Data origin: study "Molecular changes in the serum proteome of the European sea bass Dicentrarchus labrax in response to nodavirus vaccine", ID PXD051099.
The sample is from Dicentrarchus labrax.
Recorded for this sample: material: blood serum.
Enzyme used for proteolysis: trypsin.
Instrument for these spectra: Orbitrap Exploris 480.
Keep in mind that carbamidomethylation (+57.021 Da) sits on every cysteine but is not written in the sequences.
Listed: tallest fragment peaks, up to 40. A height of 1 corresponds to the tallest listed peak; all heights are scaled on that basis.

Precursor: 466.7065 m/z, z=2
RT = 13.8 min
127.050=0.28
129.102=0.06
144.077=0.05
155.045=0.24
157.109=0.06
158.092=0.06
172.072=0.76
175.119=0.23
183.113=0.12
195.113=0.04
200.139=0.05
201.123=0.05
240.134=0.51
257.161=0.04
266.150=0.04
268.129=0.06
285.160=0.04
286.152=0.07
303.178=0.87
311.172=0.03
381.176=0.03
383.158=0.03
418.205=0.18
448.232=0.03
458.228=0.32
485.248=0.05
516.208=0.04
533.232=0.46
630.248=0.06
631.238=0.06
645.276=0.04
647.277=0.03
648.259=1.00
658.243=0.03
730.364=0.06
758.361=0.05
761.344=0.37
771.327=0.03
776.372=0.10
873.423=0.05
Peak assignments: y1 175.119, y2 303.178, y3 418.205, y4 533.232, y5 648.259, y6 761.344, y6(2+) 381.176, b2 172.072, y1-H2O 157.109, y1-NH3 158.092, y2-NH3 286.152, y4-NH3 516.208, y5-NH3 631.238, b2-NH3 155.045, b3-NH3 268.129, b4-NH3 383.158, a2 144.077, a3 257.161
Match: GNIDN[+0.9840]DQR
Confidence: confident, 99%
Modified residues: deamidation on N5
Elemental formula: C35H57N13O17
Calculated mass: 931.3995 Da
Error: -1.2 ppm
Bond coverage: 6 of 7
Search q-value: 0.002
From protein: Anaphylatoxin-like domain-containing protein (LOC127354389, A0A8C4HNA4)
Location: 1468-1475
Observed mass: 931.398 Da